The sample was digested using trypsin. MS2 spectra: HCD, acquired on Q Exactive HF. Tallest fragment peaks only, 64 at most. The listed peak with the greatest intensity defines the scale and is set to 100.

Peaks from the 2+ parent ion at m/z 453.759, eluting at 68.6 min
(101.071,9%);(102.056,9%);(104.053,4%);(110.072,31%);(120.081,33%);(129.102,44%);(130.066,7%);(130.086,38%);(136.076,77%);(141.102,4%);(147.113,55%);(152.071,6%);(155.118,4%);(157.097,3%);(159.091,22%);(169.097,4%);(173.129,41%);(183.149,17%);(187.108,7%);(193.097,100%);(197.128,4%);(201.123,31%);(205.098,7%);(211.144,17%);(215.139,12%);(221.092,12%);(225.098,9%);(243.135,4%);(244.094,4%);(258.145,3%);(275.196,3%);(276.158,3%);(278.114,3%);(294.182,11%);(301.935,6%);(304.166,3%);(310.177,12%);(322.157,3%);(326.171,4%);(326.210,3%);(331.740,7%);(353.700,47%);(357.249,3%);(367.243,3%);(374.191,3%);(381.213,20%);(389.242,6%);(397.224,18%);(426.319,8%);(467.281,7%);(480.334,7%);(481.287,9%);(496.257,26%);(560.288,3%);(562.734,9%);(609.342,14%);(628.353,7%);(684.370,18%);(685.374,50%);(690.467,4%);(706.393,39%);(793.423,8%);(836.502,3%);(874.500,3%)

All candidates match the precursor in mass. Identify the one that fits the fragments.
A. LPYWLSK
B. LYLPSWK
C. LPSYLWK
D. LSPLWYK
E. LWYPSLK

The answer is D. Matching the b and y ions to the spectrum gives 5 for A, 3 for B, 5 for C, 8 for D and 4 for E.

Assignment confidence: 99%
Fragment ions: y1-H2O = 129.10, y1-NH3 = 130.09, immonium Y = 136.08, y1 = 147.11, immonium W = 159.09, a2 = 173.13, internal PL-CO = 183.15, b2 = 201.12, internal PL = 211.14, y2 = 310.18, y5(2+) = 353.70, internal PLW = 397.22, y3 = 496.26, internal PLWY = 560.29, y4 = 609.34, y5 = 706.39, y6 = 793.42